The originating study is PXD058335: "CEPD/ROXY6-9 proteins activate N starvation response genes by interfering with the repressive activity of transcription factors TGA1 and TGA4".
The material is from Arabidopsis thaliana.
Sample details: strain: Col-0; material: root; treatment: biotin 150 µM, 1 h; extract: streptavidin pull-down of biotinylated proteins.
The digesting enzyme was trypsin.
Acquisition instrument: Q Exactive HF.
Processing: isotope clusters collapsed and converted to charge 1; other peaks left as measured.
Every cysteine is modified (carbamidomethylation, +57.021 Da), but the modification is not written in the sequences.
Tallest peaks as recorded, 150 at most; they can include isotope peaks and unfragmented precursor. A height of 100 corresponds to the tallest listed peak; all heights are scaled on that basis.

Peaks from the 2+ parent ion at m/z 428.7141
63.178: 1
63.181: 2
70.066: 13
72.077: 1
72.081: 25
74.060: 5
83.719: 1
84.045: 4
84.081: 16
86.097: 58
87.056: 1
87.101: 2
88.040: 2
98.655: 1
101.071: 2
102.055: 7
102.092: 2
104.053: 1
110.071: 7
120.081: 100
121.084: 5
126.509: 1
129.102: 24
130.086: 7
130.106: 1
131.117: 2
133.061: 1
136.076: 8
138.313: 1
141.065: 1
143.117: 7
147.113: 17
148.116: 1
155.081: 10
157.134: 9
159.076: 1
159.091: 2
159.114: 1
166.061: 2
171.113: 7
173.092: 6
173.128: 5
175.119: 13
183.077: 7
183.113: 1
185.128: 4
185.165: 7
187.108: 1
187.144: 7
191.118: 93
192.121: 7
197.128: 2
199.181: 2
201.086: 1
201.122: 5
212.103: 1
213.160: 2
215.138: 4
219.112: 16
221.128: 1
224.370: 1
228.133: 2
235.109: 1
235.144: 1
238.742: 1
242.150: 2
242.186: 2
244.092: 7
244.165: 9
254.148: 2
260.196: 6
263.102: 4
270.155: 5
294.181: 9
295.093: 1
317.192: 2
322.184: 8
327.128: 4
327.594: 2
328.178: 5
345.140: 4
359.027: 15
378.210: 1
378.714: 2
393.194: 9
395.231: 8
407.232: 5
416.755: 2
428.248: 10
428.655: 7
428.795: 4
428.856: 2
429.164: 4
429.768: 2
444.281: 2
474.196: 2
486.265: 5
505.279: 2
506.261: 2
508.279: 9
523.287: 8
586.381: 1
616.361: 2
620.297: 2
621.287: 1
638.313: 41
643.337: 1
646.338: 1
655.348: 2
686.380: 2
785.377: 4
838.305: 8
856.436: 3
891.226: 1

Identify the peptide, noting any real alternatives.
AFDQTFK [99%]

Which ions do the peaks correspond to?
- 74.06: T immonium
- 84.05: Q-NH3 immonium
- 84.08: K-NH3 immonium
- 88.04: D immonium
- 101.07: Q immonium
- 120.08: F immonium
- 121.08: F immonium isotope
- 129.10: y_1-H2O
- 130.09: y_1-NH3
- 130.11: y_1-H2O isotope
- 147.11: y_1
- 148.12: y_1 isotope
- 191.12: a_2
- 192.12: a_2 isotope
- 219.11: b_2
- 235.11: FD-CO internal
- 244.09: DQ internal
- 263.10: FD internal
- 294.18: y_2
- 327.13: DQT-H2O internal
- 345.14: DQT internal
- 393.19: y_6++
- 395.23: y_3
- 505.28: y_4-H2O
- 506.26: y_4-NH3
- 523.29: y_4
- 620.30: y_5-H2O
- 621.29: y_5-NH3
- 638.31: y_5
- 785.38: y_6

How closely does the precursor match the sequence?
Theory gives m/z 428.7136; the error is then +1.1 ppm.